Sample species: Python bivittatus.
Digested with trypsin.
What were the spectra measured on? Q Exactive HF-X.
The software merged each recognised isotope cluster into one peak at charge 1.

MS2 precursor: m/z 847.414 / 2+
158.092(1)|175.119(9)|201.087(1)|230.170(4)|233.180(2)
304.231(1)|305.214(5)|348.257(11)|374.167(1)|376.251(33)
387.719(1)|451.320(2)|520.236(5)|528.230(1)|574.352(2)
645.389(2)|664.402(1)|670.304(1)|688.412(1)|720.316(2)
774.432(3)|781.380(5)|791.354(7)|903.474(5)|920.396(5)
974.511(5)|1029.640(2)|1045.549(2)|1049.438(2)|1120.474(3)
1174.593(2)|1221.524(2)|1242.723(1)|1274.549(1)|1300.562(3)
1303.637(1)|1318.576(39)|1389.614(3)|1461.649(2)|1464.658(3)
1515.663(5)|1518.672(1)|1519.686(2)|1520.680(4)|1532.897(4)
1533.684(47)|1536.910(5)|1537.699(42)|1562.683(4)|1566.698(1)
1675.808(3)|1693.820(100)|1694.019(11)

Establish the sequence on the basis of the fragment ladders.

The precursor ion at m/z 847.414 carries charge 2+, so its neutral mass is 1692.813 Da.

The y series is read from the C-terminus and starts from water plus a proton (19.018):
y1 175.119: +156.101 = R
y? 520.236: +345.117 = a gap, left open
y? 720.316: +200.080 = possibly A + E (order not shown)
y? 791.354: +71.038 = A
y? 920.396: +129.042 = E
y? 1049.438: +129.042 = E
y? 1120.474: +71.036 = A
y? 1221.524: +101.050 = T
y? 1318.576: +97.052 = P
End of the y ladder to MH+: 375.24 = A with the terminal +304.21

For the b series, read from the N-terminus and start from a proton (1.007):
b1 376.251: +375.244 = A with the terminal +304.21
b3 574.352: +198.101 = possibly P + T (order not shown)
b4 645.389: +71.037 = A
b5 774.432: +129.043 = E
b6 903.474: +129.042 = E
b7 974.511: +71.037 = A
b8 1045.549: +71.038 = A
b9 1174.593: +129.044 = E
b10 1303.637: +129.044 = E
Subtract the last b ion from the whole peptide (MH+, less water): 372.17 = a gap consistent with W + W

b 1303.637 plus y 175.119 differs from the neutral mass plus two protons by 216.07 = possibly D + T, or E + S (order not shown)

Partial sequence: [TMTpro]-APTAEEAAEE<gap 216.07>R.

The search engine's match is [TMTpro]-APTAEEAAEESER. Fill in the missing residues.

The gap of 216.07 is SE, calculated 216.075.
The peptide's calculated mass is 1692.813 Da.

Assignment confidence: firm
Fragment ions: 1693.820 [parent]; 1318.576 [y12]; 376.251 [b1]; 348.257 [a1]; 175.119 [y1]; 791.354 [y7]; 305.214 [tag ion]; 520.236 [y4]; 920.396 [y8]; 903.474 [b6]; 974.511 [b7]; 1120.474 [y10]; 774.432 [b5]; 1300.562 [y12-H2O]; 1174.593 [b9]; 645.389 [b4]; 1045.549 [b8]; 1221.524 [y11]; 720.316 [y6]; 1049.438 [y9]; 574.352 [b3]; 1303.637 [b10]; 158.092 [y1-NH3]; 374.167 [y3-NH3]; 528.230 [int PTAEE]